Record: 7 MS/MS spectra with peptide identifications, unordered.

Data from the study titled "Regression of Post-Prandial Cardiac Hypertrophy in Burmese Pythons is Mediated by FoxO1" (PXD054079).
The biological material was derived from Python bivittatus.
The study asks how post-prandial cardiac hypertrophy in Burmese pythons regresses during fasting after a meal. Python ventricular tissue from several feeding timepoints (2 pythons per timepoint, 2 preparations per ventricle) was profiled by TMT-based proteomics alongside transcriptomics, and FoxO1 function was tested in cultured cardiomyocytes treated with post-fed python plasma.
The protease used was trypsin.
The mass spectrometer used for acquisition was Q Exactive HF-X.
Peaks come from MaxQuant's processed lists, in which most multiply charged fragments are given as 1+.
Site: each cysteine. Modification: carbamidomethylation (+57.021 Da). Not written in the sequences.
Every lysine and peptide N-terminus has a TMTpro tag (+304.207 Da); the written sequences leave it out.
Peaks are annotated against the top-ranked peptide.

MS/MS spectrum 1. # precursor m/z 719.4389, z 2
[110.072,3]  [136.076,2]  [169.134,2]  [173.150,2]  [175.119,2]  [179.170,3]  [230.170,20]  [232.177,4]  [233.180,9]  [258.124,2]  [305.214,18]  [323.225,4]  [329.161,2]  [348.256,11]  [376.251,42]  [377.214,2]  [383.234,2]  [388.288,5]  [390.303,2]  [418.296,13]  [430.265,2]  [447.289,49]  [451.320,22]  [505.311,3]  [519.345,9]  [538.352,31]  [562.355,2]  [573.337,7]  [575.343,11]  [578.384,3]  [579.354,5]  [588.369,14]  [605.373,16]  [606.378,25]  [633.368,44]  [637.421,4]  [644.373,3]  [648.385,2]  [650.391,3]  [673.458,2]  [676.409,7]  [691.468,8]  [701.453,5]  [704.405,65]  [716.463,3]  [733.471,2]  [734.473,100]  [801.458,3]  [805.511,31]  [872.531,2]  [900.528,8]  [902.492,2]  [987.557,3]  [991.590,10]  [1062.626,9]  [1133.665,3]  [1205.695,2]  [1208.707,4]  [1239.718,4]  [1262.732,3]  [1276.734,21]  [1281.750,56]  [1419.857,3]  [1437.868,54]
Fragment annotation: y1 (451.32), y2 (538.35), y3 (637.42), y4 (734.47), y5 (805.51), y6 (991.59), y7 (1062.63), b1 (376.25), b2 (447.29), b3 (633.37), b4 (704.41), b5 (801.46), b6 (900.53), b7 (987.56), y4-H2O (716.46), a1 (348.26), a3 (605.37), a4 (676.41), a6 (872.53), precursor (1437.87), int. AW (258.12), int. AWA (329.16), cleaved tag (305.21)
Match: AAWAPVSK
Confidence: 99%
PTMs: only the fixed ones; Elemental formula: C55[13C]14H110N12[15N]4O16; Intensity explained: 66%; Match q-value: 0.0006

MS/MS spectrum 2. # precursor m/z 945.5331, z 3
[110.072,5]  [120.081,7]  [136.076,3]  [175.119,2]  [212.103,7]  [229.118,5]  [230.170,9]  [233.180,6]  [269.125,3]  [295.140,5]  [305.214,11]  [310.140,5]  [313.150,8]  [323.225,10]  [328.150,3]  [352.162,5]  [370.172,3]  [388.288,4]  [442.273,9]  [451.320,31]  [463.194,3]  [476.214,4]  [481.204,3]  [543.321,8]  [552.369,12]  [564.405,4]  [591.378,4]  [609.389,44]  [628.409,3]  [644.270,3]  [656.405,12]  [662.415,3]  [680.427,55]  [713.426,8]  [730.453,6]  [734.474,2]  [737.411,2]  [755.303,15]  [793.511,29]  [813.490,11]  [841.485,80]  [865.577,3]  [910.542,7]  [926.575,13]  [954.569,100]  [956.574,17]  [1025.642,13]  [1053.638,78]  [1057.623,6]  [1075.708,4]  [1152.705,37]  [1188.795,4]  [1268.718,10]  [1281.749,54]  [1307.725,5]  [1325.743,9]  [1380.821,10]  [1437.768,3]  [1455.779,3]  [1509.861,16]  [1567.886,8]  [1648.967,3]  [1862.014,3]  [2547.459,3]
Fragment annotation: y1 (451.32), y2 (552.37), y3 (609.39), y4 (680.43), y5 (793.51), y6 (956.57), y7 (1057.62), y9 (1268.72), y10 (1325.74), b1 (442.27), b2 (543.32), b3 (656.41), b4 (713.43), b5 (841.49), b6 (954.57), b7 (1053.64), b8 (1152.71), b9 (1281.75), b10 (1380.82), b11 (1509.86), y3-H2O (591.38), y4-H2O (662.42), y10-H2O (1307.73), y11-NH3 (1437.77), b15-NH3 (1862.01), a3 (628.41), a5 (813.49), a6 (926.58), a7 (1025.64), int. PN (212.10), int. VE (229.12), int. GPN (269.13), int. PNT-H2O (295.14), int. PNT (313.15), int. GPNT (370.17), int. PNTY (476.21), H immonium (110.07), Y immonium (136.08), cleaved tag (305.21)
Match: HTLGQLVVEVEGPNTYIAGTK
Confidence: 99%
PTMs: only the fixed ones; Elemental formula: C115[13C]14H210N28[15N]4O38; Intensity explained: 86%; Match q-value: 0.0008

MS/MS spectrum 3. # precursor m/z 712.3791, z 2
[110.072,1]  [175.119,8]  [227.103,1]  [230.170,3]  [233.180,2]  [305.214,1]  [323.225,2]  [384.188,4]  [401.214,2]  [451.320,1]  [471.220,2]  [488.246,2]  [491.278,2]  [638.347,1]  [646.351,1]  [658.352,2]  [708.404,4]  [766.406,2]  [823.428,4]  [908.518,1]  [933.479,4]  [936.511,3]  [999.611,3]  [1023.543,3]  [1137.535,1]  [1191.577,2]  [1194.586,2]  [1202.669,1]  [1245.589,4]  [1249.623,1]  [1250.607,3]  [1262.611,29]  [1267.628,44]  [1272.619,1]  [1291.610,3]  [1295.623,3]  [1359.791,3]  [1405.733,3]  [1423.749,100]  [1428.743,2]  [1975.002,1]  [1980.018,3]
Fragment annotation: y1 (175.12), y3 (401.21), y4 (488.25), y6 (658.35), y8 (933.48), b2 (491.28), b3 (638.35), b4 (766.41), b5 (823.43), b6 (936.51), b7 (1023.54), y3-NH3 (384.19), y4-NH3 (471.22), a6 (908.52), precursor (1423.75), cleaved tag (305.21)
Match: GEFQGISPER
Confidence: 90%
PTMs: only the fixed ones; Elemental formula: C56[13C]7H99N15[15N]2O20; Intensity explained: 53%; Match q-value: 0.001

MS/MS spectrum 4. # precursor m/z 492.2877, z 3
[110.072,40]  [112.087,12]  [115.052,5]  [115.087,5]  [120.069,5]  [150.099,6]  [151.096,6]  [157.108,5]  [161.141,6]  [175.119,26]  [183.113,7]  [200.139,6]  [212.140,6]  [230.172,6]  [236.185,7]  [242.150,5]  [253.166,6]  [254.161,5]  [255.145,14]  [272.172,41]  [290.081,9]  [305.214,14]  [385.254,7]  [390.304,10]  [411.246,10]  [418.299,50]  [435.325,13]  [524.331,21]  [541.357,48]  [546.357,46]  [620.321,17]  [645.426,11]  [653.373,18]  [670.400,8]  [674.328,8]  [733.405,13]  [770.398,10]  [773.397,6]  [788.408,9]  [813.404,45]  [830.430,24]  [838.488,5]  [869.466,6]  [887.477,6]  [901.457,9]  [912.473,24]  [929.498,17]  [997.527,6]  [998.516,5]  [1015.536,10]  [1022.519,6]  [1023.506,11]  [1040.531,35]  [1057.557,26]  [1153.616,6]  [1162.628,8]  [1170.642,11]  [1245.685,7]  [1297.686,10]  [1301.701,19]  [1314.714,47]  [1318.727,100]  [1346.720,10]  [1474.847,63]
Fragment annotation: y1 (175.12), y2 (272.17), y4 (541.36), y5 (670.40), y6 (830.43), y7 (929.50), y8 (1057.56), b1 (418.30), b2 (546.36), b3 (645.43), y1-H2O (157.11), y2-H2O (254.16), y2-NH3 (255.15), y3-NH3 (411.25), y4-NH3 (524.33), y5-NH3 (653.37), y6-NH3 (813.40), y7-NH3 (912.47), y8-NH3 (1040.53), a1 (390.30), precursor (1474.85), int. CE (290.08), R-NH3 immonium (112.09), cleaved tag (305.21)
Match: LQVCEIRPR
Confidence: 99%
PTMs: only the fixed ones; Elemental formula: C57[13C]7H112N18[15N]2O17S; Intensity explained: 55%; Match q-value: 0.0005

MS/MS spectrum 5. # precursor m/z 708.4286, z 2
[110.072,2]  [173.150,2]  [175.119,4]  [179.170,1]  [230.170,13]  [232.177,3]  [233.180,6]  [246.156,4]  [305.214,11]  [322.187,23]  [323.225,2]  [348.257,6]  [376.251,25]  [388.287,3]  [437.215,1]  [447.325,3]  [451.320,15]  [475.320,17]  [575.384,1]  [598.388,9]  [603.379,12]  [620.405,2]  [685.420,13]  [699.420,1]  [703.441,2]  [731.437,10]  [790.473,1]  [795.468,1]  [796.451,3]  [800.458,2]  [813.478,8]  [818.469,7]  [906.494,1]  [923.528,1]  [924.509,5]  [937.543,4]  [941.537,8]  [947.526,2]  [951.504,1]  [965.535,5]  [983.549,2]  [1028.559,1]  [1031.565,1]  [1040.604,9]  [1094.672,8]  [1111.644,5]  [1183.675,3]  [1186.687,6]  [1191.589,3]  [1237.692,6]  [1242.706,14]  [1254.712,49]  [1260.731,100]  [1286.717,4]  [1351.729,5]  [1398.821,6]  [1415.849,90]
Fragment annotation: y1 (451.32), y2 (598.39), y3 (685.42), y4 (813.48), y5 (941.54), y6 (1040.60), b1 (376.25), b2 (475.32), b3 (603.38), b4 (731.44), b5 (818.47), b6 (965.54), y4-H2O (795.47), y4-NH3 (796.45), y5-H2O (923.53), y5-NH3 (924.51), b5-H2O (800.46), b6-H2O (947.53), a1 (348.26), a2 (447.33), a3 (575.38), a4 (703.44), a5 (790.47), a6 (937.54), precursor-H2O++ (699.42), precursor (1415.85), cleaved tag (305.21)
Match: AVQQSFK
Confidence: 99%
PTMs: only the fixed ones; Elemental formula: C52[13C]14H108N12[15N]4O17; Intensity explained: 49%; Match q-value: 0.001

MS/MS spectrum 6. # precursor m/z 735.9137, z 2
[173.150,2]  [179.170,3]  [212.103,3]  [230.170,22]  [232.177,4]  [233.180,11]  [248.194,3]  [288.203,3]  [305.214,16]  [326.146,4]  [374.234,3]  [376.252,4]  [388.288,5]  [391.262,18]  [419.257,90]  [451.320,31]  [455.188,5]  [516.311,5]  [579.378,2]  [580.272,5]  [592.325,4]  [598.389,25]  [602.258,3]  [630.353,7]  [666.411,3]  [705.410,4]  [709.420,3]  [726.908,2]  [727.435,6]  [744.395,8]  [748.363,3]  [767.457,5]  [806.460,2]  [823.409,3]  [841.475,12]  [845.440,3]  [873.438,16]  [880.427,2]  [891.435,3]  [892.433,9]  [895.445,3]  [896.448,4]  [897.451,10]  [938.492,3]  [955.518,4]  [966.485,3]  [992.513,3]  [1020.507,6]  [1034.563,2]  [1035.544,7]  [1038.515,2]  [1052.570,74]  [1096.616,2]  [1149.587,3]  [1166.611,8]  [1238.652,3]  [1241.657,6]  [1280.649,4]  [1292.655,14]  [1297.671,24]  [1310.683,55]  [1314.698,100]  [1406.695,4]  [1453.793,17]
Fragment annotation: y1 (451.32), y2 (598.39), y3 (727.44), y4 (841.48), y5 (955.52), y6 (1052.57), b1 (419.26), b2 (516.31), b3 (630.35), b4 (744.40), b5 (873.44), b6 (1020.51), y3-H2O (709.42), y5-NH3 (938.49), y6-H2O (1034.56), y6-NH3 (1035.54), a1 (391.26), a5 (845.44), a6 (992.51), precursor-H2O++ (726.91), int. PN (212.10), int. PNN (326.15), int. PNNE (455.19), int. PNNEF (602.26), cleaved tag (305.21)
Match: NPNNEFK
Confidence: 99%
PTMs: only the fixed ones; Elemental formula: C53[13C]14H105N13[15N]4O19; Intensity explained: 49%; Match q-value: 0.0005

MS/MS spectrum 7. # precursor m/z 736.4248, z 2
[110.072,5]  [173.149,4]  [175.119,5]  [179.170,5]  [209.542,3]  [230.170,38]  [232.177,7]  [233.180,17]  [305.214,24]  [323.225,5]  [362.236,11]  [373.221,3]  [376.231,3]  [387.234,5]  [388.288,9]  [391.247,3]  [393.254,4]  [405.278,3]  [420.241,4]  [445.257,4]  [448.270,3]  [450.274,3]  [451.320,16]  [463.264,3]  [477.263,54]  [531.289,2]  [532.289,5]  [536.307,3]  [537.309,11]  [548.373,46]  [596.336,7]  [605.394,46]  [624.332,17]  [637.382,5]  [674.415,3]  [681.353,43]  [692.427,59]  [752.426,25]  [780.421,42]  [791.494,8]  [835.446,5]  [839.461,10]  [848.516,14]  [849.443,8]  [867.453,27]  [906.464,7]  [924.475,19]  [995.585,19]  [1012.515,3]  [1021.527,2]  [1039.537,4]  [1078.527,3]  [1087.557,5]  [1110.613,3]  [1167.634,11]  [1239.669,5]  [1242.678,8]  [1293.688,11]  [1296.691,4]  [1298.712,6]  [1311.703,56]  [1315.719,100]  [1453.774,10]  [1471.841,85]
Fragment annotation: y1 (451.32), y2 (548.37), y3 (605.39), y4 (692.43), y5 (791.49), y6 (848.52), y7 (995.59), y8 (1110.61), b1 (362.24), b2 (477.26), b3 (624.33), b4 (681.35), b5 (780.42), b6 (867.45), b7 (924.48), b8 (1021.53), y4-H2O (674.42), b6-H2O (849.44), b7-H2O (906.46), a3 (596.34), a5 (752.43), a6 (839.46), precursor (1471.84), cleaved tag (305.21)
Match: GDFGVSGPK
Confidence: 99%
PTMs: only the fixed ones; Elemental formula: C54[13C]14H108N12[15N]4O19; Intensity explained: 60%; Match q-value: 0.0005